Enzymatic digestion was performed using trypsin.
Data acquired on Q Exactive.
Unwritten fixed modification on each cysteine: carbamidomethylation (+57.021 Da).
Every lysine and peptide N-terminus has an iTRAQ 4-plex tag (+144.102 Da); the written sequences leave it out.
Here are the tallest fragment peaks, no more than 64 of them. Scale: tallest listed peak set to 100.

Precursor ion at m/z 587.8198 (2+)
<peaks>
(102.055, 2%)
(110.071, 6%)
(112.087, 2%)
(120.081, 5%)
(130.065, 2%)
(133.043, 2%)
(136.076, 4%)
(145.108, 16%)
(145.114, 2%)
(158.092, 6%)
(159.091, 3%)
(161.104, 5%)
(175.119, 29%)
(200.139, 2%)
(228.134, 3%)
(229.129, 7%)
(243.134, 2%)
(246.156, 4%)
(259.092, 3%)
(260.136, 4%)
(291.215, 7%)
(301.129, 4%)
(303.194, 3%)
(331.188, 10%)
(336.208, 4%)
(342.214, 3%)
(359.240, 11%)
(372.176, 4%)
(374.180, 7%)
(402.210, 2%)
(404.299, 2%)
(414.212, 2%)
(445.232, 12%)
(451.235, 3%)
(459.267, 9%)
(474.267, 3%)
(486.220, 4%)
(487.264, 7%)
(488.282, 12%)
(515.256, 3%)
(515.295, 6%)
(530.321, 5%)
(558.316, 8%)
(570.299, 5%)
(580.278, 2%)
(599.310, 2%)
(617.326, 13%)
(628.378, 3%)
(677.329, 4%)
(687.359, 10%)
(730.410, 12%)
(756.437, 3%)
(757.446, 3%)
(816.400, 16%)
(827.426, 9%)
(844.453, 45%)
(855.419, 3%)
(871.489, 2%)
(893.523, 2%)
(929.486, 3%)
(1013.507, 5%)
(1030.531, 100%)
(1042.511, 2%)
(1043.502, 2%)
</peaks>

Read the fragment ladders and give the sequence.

The precursor m/z of 587.8198 at charge 2+ translates to a neutral mass of 1173.625 Da.

y ions: C-terminus first, starting mass water plus a proton (19.018):
y1 175.119: +156.101 = R
y2 246.156: +71.037 = A
y3 359.240: +113.084 = L/I
y4 488.282: +129.042 = E
y5 617.326: +129.044 = E
y6 730.410: +113.084 = L/I
y7 844.453: +114.043 = N
Delta (MH+ - last y): 330.18 = W with the terminal +144.10

b-ion series, N-terminus onward, starting at 1.007 (a proton):
b1 331.188: +330.181 = W with the terminal +144.10
b2 445.232: +114.044 = N
b3 558.316: +113.084 = L/I
b4 687.359: +129.043 = E
b5 816.400: +129.041 = E
b6 929.486: +113.086 = L/I
Delta mass, final b ion to full peptide (MH+ minus water): 227.14 = possibly A + R, or L/I + N, or Q + V (order not shown)

Peptide matched to the spectrum: WNIEELAR, computed mass 1173.626 Da. The steps do not tell L from I, so the letters chosen there are not shown by the ladders.

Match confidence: 0.99
Ion assignments: 102.055 -> imm E, 112.087 -> imm R-NH3, 145.108 -> intact tag, 158.092 -> y1-NH3, 159.091 -> imm W, 175.119 -> y1, 200.139 -> NI-CO internal, 228.134 -> NI internal, 229.129 -> y2-NH3, 243.134 -> IE internal, 246.156 -> y2, 259.092 -> EE internal, 303.194 -> a1, 331.188 -> b1, 342.214 -> y3-NH3, 359.240 -> y3, 372.176 -> IEE internal, 414.212 -> y7-NH3++, 445.232 -> b2, 486.220 -> NIEE internal, 488.282 -> y4, 530.321 -> a3, 558.316 -> b3, 599.310 -> y5-H2O, 617.326 -> y5, 687.359 -> b4, 730.410 -> y6, 816.400 -> b5, 827.426 -> y7-NH3, 844.453 -> y7, 929.486 -> b6